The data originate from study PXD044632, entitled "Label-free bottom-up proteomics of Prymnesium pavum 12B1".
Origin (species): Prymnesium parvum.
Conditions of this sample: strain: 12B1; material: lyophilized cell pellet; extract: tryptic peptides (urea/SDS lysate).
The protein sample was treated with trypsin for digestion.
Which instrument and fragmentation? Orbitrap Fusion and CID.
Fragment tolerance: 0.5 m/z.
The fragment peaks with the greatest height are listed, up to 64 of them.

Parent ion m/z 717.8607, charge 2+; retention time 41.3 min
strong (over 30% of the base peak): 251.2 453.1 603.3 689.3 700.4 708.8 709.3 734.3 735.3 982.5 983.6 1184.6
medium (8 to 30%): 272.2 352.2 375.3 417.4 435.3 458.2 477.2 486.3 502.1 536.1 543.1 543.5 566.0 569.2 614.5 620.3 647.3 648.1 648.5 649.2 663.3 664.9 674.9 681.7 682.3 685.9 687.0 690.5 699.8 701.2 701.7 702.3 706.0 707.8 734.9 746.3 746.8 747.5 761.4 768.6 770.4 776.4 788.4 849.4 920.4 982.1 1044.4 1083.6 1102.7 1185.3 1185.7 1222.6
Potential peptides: {"HLTTPPVPDTNDK": "99%"}
Chemical formula: C62H99N17O22
Error: -5.7 ppm
Share of listed intensity explained: 35%
Bonds covered: 6 of 12
Source protein: Calnexin (AB1Y20_007633, A0AB34IVY3)
Protein positions: 187-199
Observed mass: 1433.707 Da
Matched peaks: 251.2 = b2, 352.2 = b3, 435.3 = b4-H2O, 453.1 = b4, 477.2 = y4, 647.3 = b6, 689.3 = y6, 690.5 = y6 isotope, 709.3 = p-H2O^2, 746.3 = b7, 788.4 = y7, 982.5 = y9, 983.6 = y9 isotope, 1083.6 = y10, 1184.6 = y11